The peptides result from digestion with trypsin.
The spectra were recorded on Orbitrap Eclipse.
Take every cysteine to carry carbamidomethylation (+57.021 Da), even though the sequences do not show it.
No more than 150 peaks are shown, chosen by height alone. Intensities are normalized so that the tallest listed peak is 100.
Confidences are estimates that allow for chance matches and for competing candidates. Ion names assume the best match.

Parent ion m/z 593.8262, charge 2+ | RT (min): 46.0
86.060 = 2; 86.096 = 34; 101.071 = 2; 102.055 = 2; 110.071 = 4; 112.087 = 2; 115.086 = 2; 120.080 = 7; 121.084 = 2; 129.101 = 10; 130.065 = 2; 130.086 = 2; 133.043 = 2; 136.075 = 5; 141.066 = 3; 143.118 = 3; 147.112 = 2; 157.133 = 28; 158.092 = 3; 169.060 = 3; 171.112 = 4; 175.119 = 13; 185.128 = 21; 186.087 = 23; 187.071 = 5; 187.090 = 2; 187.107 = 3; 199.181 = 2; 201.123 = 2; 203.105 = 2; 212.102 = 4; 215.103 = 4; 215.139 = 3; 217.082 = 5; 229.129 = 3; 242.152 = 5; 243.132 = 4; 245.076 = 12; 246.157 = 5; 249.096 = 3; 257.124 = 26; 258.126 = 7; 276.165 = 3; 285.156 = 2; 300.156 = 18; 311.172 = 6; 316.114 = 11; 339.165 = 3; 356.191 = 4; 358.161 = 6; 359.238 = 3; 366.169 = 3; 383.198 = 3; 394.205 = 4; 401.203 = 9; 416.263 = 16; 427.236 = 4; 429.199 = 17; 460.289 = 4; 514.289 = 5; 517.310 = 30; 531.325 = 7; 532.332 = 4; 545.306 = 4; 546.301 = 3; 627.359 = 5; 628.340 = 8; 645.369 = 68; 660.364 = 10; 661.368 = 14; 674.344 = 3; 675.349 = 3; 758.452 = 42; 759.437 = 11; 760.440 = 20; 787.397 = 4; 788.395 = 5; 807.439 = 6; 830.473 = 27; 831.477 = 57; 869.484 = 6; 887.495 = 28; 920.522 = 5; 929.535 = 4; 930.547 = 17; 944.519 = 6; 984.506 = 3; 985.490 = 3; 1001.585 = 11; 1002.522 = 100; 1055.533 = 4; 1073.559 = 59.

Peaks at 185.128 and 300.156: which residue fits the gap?
The distance between the peaks is 115.028, which fits the residue mass of aspartate (D), 115.027.

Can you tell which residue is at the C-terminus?
Arginine (R).

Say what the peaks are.
175.12 -> y1 | 246.16 -> y2 | 517.31 -> y5 | 759.44 -> y7 | 830.47 -> y8 | 887.50 -> y9 | 1002.52 -> y10 | 1073.56 -> y11 | 185.13 -> b2 | 300.16 -> b3 | 158.09 -> y1-NH3 | 229.13 -> y2-NH3 | 628.34 -> y6-H2O | 869.48 -> y9-H2O | 984.51 -> y10-H2O | 985.49 -> y10-NH3 | 339.17 -> b4-H2O | 157.13 -> a2 | 187.07 -> internal AD | 201.12 -> internal LS | 215.14 -> internal LE-CO | 242.15 -> internal GAL | 243.13 -> internal LE | 401.20 -> internal EALS | 86.10 -> Imm-L/I | 102.06 -> Imm-E | 112.09 -> Imm-R-NH3

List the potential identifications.
1) LADGALEALSAR, 99%
Probable second peptide in the scan: ANAVAVEAAITR (2+, m/z 593.33): 186.09 -> b2 | 257.12 -> b3 | 276.17 -> y2 | 356.19 -> b4 | 460.29 -> y4 | 531.33 -> y5 | 660.36 -> y6